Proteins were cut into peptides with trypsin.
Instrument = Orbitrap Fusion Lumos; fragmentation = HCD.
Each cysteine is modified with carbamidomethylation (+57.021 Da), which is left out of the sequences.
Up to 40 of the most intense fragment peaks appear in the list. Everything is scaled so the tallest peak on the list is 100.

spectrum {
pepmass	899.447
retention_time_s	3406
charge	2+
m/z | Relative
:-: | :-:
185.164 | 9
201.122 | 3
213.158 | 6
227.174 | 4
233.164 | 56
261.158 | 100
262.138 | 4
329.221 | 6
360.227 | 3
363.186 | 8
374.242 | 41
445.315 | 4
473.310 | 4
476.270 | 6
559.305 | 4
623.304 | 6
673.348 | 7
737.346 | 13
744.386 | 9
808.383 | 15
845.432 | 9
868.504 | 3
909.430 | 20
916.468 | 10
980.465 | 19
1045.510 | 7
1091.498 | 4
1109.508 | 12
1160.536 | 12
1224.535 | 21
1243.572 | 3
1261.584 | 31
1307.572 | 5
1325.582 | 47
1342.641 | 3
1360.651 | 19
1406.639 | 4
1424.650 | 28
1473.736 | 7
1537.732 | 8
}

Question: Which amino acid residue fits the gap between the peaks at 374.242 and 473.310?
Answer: gap=99.068; residue=valine (V); residue mass=99.068

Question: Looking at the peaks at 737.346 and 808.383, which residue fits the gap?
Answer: Difference 71.037, in line with alanine (A) (residue mass 71.037).

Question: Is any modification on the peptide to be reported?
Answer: Yes, as follows: oxidation on M12.

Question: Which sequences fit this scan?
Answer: FLIVTDEATANM[Oxidation]LTDK
Confidence: 99%
Other candidates: none

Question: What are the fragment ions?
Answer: 262.138 (y2); 363.186 (y3); 476.270 (y4); 623.304 (y5); 737.346 (y6); 808.383 (y7); 909.430 (y8); 980.465 (y9); 1109.508 (y10); 1224.535 (y11); 1325.582 (y12); 1424.650 (y13); 1537.732 (y14); 261.158 (b2); 374.242 (b3); 473.310 (b4); 559.305 (y5-CH4SO); 673.348 (y6-CH4SO); 744.386 (y7-CH4SO); 845.432 (y8-CH4SO); 916.468 (y9-CH4SO); 1045.510 (y10-CH4SO); 1091.498 (y10-H2O); 1160.536 (y11-CH4SO); 1261.584 (y12-CH4SO); 1307.572 (y12-H2O); 1360.651 (y13-CH4SO); 1406.639 (y13-H2O); 1473.736 (y14-CH4SO); 233.164 (a2); 445.315 (a4); 185.164 (int IV-CO); 201.122 (int VT); 213.158 (int IV); 227.174 (int LI)